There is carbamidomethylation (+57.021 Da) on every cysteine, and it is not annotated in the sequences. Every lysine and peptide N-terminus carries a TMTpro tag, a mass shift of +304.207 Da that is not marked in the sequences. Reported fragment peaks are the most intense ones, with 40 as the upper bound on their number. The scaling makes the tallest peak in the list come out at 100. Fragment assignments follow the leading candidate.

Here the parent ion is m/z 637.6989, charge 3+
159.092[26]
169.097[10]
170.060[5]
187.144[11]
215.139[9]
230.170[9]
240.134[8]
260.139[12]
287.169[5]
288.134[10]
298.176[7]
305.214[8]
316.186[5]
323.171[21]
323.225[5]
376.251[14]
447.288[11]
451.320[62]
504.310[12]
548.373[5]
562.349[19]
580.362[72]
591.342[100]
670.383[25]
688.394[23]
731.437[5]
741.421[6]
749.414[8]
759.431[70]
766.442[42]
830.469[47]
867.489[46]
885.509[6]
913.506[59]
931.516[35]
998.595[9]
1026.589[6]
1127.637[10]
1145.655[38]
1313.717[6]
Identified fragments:
- 159.092: immonium W
- 169.097: internal PA
- 187.144: internal TI-CO
- 215.139: internal TI
- 240.134: internal PAA
- 260.139: internal TW-CO
- 288.134: internal TW
- 298.176: internal TIT-H2O
- 305.214: whole tag
- 316.186: internal TIT
- 376.251: b_1
- 447.288: b_2
- 451.320: y_1
- 504.310: b_3
- 562.349: y_2-H2O
- 580.362: y_2
- 591.342: b_4
- 670.383: b_5-H2O
- 688.394: b_5
- 731.437: a_6
- 741.421: b_6-H2O
- 749.414: y_3-NH3
- 759.431: b_6
- 766.442: y_3
- 830.469: b_7
- 867.489: y_4
- 913.506: b_8-H2O
- 931.516: b_8
- 1026.589: b_9-H2O
- 1127.637: b_10-H2O
- 1145.655: b_10
- 1313.717: b_11-H2O
Putative IDs:
1) AAGSPAATITWEK (confidence 99%)
Modified residues: only the fixed ones; Elemental formula: C74[13C]14H141N17[15N]4O25; Monoisotopic mass: 1910.0759 Da; Mass error: -0.5 ppm; Intensity explained: 93%; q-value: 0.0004; From protein: Basement membrane-specific heparan sulfate proteoglycan core protein (HSPG2, A0A9F5JAX4); Residues: 2264-2276; Protein's organism: Python bivittatus; Order not fixed by the main ion series: none

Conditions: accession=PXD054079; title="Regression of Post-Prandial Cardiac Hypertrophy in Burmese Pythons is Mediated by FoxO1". The material is from Python bivittatus. Experimental condition: material: heart ventricle tissue; mixed: pooled feeding timepoints (TMT multiplex). The proteins were cleaved with trypsin. Spectra were acquired on Q Exactive HF-X. These are deconvoluted peaks, so an ion of higher charge, the precursor included, can appear at its 1+ m/z.